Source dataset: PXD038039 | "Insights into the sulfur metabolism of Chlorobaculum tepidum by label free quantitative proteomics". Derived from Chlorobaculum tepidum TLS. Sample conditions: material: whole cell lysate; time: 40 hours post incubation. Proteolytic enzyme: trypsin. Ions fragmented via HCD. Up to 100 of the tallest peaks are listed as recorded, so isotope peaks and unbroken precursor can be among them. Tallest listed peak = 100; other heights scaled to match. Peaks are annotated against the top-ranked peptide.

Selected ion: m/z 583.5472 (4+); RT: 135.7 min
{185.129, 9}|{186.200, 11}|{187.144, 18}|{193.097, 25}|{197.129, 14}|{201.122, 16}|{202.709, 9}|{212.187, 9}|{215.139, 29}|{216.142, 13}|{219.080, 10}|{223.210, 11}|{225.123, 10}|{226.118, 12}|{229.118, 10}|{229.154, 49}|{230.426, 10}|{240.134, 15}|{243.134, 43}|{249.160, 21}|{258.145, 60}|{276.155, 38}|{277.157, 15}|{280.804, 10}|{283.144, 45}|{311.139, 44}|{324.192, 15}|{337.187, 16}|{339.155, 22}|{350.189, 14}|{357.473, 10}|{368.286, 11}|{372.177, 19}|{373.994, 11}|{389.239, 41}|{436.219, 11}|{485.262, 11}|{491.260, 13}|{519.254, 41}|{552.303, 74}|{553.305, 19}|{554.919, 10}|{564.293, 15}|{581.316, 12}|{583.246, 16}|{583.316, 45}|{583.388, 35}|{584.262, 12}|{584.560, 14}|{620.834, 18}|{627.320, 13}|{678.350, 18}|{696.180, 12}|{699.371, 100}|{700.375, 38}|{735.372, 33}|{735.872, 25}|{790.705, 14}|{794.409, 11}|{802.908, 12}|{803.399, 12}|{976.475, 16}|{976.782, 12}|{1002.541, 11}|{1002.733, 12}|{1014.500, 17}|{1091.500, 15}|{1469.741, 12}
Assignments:
b3-H2O: 240.134
b3: 258.145
y2: 276.155
y2 13C: 277.157
y5++: 350.189
y3: 389.239
y4: 552.303
y4 13C: 553.305
b11++: 564.293
b12++: 620.834
b13++: 678.350
y5: 699.371
y5 13C: 700.375
b15++: 735.372
b15++ 13C: 735.872
y8: 976.475
y9: 1091.500
b15: 1469.741
First choice: LGSDKKPGGWTLDGGYFYIEK [90%]
Protein match: Porin domain-containing protein (CT0893, Q8KE01) | Taxon: Chlorobaculum tepidum | Observed mass: 2330.160 Da